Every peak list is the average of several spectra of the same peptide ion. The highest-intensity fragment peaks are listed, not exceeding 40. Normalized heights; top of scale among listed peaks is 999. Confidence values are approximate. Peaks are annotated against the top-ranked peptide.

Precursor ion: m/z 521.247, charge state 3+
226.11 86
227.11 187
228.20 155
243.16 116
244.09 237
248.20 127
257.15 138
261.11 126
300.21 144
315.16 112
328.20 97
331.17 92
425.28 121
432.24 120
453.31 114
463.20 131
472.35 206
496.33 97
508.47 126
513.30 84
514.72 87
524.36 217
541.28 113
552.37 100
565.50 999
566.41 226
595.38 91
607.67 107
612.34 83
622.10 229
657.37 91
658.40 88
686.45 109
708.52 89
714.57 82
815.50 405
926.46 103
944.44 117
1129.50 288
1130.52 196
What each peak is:
* 243.16 = y2-H2O
* 244.09 = y2-NH3
* 257.15 = b3
* 261.11 = y2
* 300.21 = a4
* 315.16 = y3-NH3
* 328.20 = b4
* 463.20 = y4
* 513.30 = a7
* 541.28 = b7
* 612.34 = b8
Assignment: AANAGGVATSGLEMAQN
Conf.: probable, 90%
Elemental formula: C62H104N20O25S
Intensity explained: 21%
Bond coverage: 6 of 16
Protein match: NADP-specific glutamate dehydrogenase (gdhA, P00370)

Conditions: Sample species: Escherichia coli. These are HCD spectra. Fragments were measured at unit resolution, so match them within 0.5 m/z.